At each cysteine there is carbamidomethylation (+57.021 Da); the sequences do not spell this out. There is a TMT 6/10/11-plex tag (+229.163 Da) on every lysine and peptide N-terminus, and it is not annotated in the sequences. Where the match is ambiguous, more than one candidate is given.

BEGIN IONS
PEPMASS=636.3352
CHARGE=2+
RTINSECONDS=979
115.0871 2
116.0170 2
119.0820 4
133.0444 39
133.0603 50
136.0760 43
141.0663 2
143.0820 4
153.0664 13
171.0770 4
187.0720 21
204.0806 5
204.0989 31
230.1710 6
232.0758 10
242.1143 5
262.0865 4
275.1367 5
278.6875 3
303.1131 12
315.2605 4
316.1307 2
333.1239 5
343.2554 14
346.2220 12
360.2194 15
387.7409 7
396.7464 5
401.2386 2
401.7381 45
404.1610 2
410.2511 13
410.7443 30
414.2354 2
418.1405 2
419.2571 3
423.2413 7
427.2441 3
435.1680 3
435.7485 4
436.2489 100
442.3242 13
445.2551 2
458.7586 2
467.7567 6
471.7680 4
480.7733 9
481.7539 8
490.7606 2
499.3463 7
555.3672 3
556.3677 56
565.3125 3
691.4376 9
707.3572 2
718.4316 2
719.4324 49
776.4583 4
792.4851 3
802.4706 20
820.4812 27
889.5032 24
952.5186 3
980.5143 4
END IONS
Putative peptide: FTNDAATFR
Match confidence: 0.85
Modified residues: only the fixed ones; Formula: C54[13C]4H87N14[15N]O17; Precursor error: +3.9 ppm; Share of listed intensity explained: 2%; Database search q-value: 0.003; Protein's organism: Chlamydomonas reinhardtii; Precursor neutral mass: 1270.656 Da
Peaks accounted for:
  423.2413 y3
  230.1710 whole tag
  565.3125 y5
  707.3572 b4

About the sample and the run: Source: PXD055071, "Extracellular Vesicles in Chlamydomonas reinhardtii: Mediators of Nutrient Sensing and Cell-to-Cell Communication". This one is from Chlamydomonas reinhardtii. Sample conditions: material: extracellular vesicles from culture medium. Cleaved with trypsin. For these measurements the instrument was Orbitrap Fusion and fragmentation was done by HCD.